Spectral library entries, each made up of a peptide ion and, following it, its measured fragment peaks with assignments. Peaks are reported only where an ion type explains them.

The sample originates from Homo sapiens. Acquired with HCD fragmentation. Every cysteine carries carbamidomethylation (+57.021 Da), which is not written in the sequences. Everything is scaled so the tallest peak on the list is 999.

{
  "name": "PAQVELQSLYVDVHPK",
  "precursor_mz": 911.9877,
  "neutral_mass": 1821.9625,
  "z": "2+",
  "x": [110.073, 129.104, 136.077, 141.104, 169.099, 229.120, 235.122, 237.137, 242.152, 244.168, 297.158, 357.181, 363.216, 381.228, 451.236, 480.295, 525.272, 595.327, 638.360, 694.392, 857.457, 970.550, 1057.576, 1168.613, 1185.636, 1298.723, 1427.777],
  "intensity": [350, 120, 386, 106, 161, 126, 64, 102, 128, 723, 699, 83, 100, 489, 141, 579, 162, 590, 119, 738, 999, 404, 931, 290, 474, 354, 173],
  "assignment": ["immonium H", "y1-H2O", "immonium Y", "a2", "b2", "int(VE)", "int(HP)", "int(VH)", "int(LQ)", "y2", "b3", "int(QVE)", "y3-H2O", "y3", "int(VDVH)", "y4", "b5", "y5", "b6", "y6", "y7", "y8", "y9", "y10-NH3", "y10", "y11", "y12"]
}
Conf.: 90%

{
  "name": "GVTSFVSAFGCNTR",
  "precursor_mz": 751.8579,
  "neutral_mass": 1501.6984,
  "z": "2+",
  "x": [120.081, 129.102, 157.097, 175.119, 205.098, 207.113, 235.107, 240.134, 258.145, 318.145, 327.166, 336.155, 373.185, 474.234, 492.246, 550.241, 607.261, 737.306, 754.329, 808.343, 825.367, 895.371, 912.399, 993.461, 1011.467, 1158.540, 1245.570, 1346.617],
  "intensity": [225, 241, 126, 134, 43, 65, 68, 70, 67, 129, 112, 65, 51, 137, 26, 61, 259, 40, 415, 38, 274, 61, 999, 41, 629, 238, 268, 117],
  "assignment": ["immonium F", "a2", "b2", "y1", "int(FG)", "int(SF-CO)", "int(SF)", "b3-H2O", "b3", "int(TSF-H2O)", "b4-H2O", "int(TSF)", "y3-NH3", "b5-H2O", "b5", "y4", "y5", "y6-NH3", "y6", "y7-NH3", "y7", "y8-NH3", "y8", "y9-H2O", "y9", "y10", "y11", "y12"]
}
Conf.: 99%

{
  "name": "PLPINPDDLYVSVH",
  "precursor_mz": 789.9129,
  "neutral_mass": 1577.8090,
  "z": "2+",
  "x": [136.075, 156.077, 183.149, 187.107, 211.144, 228.134, 255.145, 308.196, 325.186, 328.114, 342.176, 421.280, 438.273, 441.248, 518.293, 522.750, 535.321, 579.774, 604.309, 652.294, 684.842, 703.330, 717.392, 741.383, 832.411, 947.440, 975.508, 1044.497, 1141.521, 1158.542, 1271.633, 1368.676],
  "intensity": [120, 513, 999, 30, 641, 64, 104, 102, 692, 56, 245, 55, 44, 127, 52, 101, 81, 133, 106, 80, 534, 124, 163, 72, 62, 76, 54, 893, 52, 529, 90, 297],
  "assignment": ["immonium Y", "y1", "a2", "int(VS)", "b2", "int(IN)", "y2", "b3", "int(PIN)", "int(PDD)", "y3", "b4", "int(LPIN)", "y4", "b5-NH3", "y9++", "b5", "y10++", "y5", "int(PINPDD)", "y12++", "int(PDDLYV)", "y6", "y13++", "y7", "y8", "b9", "y9", "y10-NH3", "y10", "y11", "y12"]
}
Conf.: 99%

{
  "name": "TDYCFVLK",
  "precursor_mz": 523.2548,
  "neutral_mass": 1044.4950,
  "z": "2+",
  "x": [120.081, 129.102, 130.086, 133.043, 136.076, 147.113, 189.087, 199.072, 217.082, 219.149, 242.186, 247.144, 251.103, 260.197, 279.097, 280.112, 296.107, 308.107, 324.101, 359.265, 360.229, 362.135, 407.175, 415.213, 439.128, 471.170, 506.334, 520.259, 570.238, 586.197, 649.337, 666.364, 829.428, 944.455],
  "intensity": [88, 304, 269, 126, 999, 507, 747, 60, 623, 92, 72, 166, 223, 597, 70, 246, 67, 446, 650, 311, 39, 45, 665, 74, 360, 696, 376, 70, 209, 145, 43, 596, 572, 242],
  "assignment": ["immonium F", "y1-H2O", "y1-NH3", "immonium C(cam)", "immonium Y", "y1", "a2", "b2-H2O", "b2", "int(FV-CO)", "y2-H2O", "int(FV)", "int(DY-CO)", "y2", "int(DY)", "int(CF-CO)", "int(YC-CO)", "int(CF)", "int(YC)", "y3", "int(FVL)", "b3-H2O", "int(CFV)", "y6++", "int(DYC)", "int(YCF)", "y4", "int(CFVL)", "int(YCFV)", "int(DYCF)", "y5-NH3", "y5", "y6", "y7"]
}
Conf.: 99%